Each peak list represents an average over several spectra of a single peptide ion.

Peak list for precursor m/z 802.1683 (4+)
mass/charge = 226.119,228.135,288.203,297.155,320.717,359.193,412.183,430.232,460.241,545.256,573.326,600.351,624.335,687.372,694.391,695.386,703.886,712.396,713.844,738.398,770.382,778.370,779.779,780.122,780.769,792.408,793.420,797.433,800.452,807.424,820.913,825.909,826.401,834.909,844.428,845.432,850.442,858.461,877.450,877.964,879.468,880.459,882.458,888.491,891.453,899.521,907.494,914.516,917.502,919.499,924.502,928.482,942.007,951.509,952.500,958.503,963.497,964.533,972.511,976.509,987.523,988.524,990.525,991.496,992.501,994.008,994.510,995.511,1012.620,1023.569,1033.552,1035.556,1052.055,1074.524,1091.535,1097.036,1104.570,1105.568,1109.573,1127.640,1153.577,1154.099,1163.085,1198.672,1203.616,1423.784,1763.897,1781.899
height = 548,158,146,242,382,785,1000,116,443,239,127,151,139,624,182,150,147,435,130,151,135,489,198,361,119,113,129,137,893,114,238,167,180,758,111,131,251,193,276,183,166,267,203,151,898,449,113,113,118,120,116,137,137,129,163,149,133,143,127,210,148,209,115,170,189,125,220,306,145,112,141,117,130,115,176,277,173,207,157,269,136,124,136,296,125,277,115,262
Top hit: KATEN(deam)GFKVGTYEELIPQ(deam)ADLVINLTPDK, probability 99%
Mods: deamidation on N5 and deamidation on Q18
Formula: C144H229N33O49
Calculated mass: 3204.6442 Da
Cleavages seen: 18 of 28
Order not shown by the fragments: K1-E4, G6-K8, T11-E13, P17-Q18, P27-K29
Annotated peaks:
ion	m/z
int IN	228.135
y3	359.193
b4	430.232
y4	460.241
b5	545.256
y5	573.326
y6	687.372
y13-H2O 2+	703.886
b13 2+	713.844
b14 2+	778.370
y7	800.452
b15-H2O 2+	825.909
b15-NH3 2+	826.401
b15 2+	834.909
b8	877.450
b16 2+	891.453
y8	899.521
b9-H2O	958.503
b9	976.509
b18-H2O 2+	995.511
y9	1012.620
b10	1033.552
y10	1127.640
y11	1198.672
b22 2+	1203.616
b16-H2O	1763.897
b16	1781.899

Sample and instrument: The sample comes from Escherichia coli. How were the ions fragmented? By HCD.